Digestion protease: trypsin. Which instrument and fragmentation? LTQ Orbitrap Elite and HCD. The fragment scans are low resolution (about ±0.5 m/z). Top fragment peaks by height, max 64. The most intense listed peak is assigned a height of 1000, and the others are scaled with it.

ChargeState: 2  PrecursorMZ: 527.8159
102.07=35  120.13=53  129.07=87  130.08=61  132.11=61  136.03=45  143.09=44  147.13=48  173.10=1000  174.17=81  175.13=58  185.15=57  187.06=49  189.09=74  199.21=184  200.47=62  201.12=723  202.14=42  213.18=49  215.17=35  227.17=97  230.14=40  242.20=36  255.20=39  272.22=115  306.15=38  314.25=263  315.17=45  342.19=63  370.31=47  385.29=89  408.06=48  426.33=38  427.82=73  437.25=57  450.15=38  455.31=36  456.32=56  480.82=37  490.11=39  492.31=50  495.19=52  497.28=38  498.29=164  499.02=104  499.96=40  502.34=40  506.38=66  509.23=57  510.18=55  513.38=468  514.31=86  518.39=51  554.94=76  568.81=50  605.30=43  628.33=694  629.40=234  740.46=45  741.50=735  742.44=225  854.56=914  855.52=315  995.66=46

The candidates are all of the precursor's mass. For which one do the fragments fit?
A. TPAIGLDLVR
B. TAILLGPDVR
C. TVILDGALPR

Chosen: C (TVILDGALPR).

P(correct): 99%
Peak assignments: 173.10 -> a2 | 175.13 -> y1 | 201.12 -> b2 | 255.20 -> y2-NH3 | 272.22 -> y2 | 314.25 -> b3 | 385.29 -> y3 | 427.82 -> y8++ | 456.32 -> y4 | 513.38 -> y5 | 514.31 -> y5 isotope | 628.33 -> y6 | 629.40 -> y6 isotope | 741.50 -> y7 | 742.44 -> y7 isotope | 854.56 -> y8 | 855.52 -> y8 isotope